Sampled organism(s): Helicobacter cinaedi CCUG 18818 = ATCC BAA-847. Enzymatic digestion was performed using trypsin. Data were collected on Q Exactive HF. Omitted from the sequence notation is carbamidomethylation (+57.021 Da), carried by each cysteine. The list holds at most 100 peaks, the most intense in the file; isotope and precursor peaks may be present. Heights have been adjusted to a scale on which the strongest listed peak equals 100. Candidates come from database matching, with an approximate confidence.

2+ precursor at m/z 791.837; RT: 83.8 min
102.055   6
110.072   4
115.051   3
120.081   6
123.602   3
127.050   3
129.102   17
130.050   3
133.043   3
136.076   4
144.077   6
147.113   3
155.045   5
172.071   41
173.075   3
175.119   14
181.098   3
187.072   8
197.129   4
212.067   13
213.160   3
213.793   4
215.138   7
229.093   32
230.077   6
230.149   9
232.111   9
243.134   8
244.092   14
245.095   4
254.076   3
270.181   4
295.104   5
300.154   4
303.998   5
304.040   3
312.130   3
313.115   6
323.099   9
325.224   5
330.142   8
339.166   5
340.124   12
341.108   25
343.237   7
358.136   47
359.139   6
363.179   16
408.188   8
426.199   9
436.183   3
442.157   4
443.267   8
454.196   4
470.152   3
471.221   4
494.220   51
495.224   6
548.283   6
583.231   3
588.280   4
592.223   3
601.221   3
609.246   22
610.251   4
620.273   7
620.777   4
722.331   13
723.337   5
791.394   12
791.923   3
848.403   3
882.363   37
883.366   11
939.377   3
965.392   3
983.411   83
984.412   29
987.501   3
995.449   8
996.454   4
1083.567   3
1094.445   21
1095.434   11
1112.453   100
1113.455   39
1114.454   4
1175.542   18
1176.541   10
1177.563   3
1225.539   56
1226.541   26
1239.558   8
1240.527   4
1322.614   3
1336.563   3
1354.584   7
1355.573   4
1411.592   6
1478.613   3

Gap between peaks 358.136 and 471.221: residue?
A difference of 113.085 is observed; it matches leucine or isoleucine (L/I), residue mass 113.084.

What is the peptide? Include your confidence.
NGGEIETCLDMGMR
Est. probability: 99%

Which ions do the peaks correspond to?
y9 at 1112.453, y8 at 983.411, y10 at 1225.539, y4 at 494.220, b4 at 358.136, b2 at 172.071, y9 M+1 at 1113.455, y7 at 882.363, b3 at 229.093, y8 M+1 at 984.412, y10 M+1 at 1226.541, b4-NH3 at 341.108, y5 at 609.246, y9-H2O at 1094.445, y3 at 363.179, int(GGE) at 244.092, y1 at 175.119, b3-NH3 at 212.067, y6 at 722.331, b4-H2O at 340.124, y7 M+1 at 883.366, y9-NH3 at 1095.434, int(EI) at 243.134, int(GE) at 187.072, a4 at 330.142, y11 at 1354.584, int(EI-CO) at 215.138, y4 M+1 at 495.224, imm E at 102.055, y12 at 1411.592, b4 M+1 at 359.139, a2 at 144.077, b2-NH3 at 155.045, y6 M+1 at 723.337, int(GGE) M+1 at 245.095, int(GEI) at 300.154, y9 M+2 at 1114.454, b5 at 471.221, y5 M+1 at 610.251, b5-NH3 at 454.196, b6-NH3 at 583.231, int(GG) at 115.051, y11-H2O at 1336.563, imm C(cam) at 133.043, b2 M+1 at 173.075, y8-H2O at 965.392, y5-NH3 at 592.223

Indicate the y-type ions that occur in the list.
y1, y3, y4, y5, y6, y7, y8, y9, y10, y11 and y12.